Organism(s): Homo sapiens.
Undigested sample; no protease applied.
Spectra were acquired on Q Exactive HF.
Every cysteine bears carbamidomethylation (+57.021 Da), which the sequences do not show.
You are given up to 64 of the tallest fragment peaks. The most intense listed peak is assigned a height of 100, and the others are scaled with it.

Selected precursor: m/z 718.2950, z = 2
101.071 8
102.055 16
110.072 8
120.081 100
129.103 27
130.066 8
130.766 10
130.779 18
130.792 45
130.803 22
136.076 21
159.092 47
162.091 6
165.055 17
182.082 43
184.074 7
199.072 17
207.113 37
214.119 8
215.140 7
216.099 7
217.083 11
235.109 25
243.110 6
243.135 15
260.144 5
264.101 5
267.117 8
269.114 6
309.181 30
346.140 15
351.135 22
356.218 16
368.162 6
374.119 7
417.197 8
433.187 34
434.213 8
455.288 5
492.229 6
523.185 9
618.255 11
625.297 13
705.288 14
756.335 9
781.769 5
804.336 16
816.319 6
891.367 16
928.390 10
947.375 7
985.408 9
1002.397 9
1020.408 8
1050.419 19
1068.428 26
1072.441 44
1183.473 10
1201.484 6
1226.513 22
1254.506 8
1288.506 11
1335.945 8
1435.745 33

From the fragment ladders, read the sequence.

Taking the precursor at m/z 718.2950 with its charge of 2+, we get a neutral mass of 1434.575 Da.

The y-ion series, read from the C-terminus, with a start of 19.018 (water plus a proton):
y1 182.082: +163.064 = Y
y2 368.162: +186.080 = W
y4 625.297: +257.135 = possibly A + W, or E + K, or R + T (order not shown)
y5 756.335: +131.038 = M
y7 928.390: +172.055 = possibly D + G (order not shown)
y8 985.408: +57.018 = G
y9 1072.441: +87.033 = S
y10 1201.484: +129.043 = E
y11 1288.506: +87.022 = S
Spacing between the final y ion and MH+: 147.08 = F

Beginning at a proton (1.007), read the b ions from the N-terminus:
b2 235.109: +234.102 = possibly A + Y, or F + S, or H + P (order not shown)
b 1068.428: +833.319 = an unread stretch
b 1254.506: +186.078 = W
Last b ion to whole peptide (MH+, less water): 163.07 = Y

These singly charged ions give only part of the sequence: FSESG<gap 172.055>M<gap 257.135>WY.

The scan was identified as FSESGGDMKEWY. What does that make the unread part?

- GD: calculated 172.048, observed 172.055
- KE: calculated 257.138, observed 257.135
The peptide's calculated mass is 1434.576 Da.

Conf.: 0.99
Identified fragments:
m/z 120.081: immonium F
m/z 159.092: immonium W
m/z 1072.441: y9+
m/z 182.082: y1+
m/z 207.113: a2+
m/z 1068.428: b10+
m/z 235.109: b2+
m/z 1226.513: a11+
m/z 136.076: immonium Y
m/z 1050.419: b10-H2O+
m/z 199.072: internal SE-H2O
m/z 102.055: immonium E
m/z 346.140: b3-H2O+
m/z 625.297: y4+
m/z 217.083: internal SE
m/z 1288.506: y11+
m/z 928.390: y7+
m/z 1183.473: y10-H2O+
m/z 756.335: y5+
m/z 985.408: y8+
m/z 1254.506: b11+
m/z 1201.484: y10+
m/z 368.162: y2+
m/z 260.144: internal MK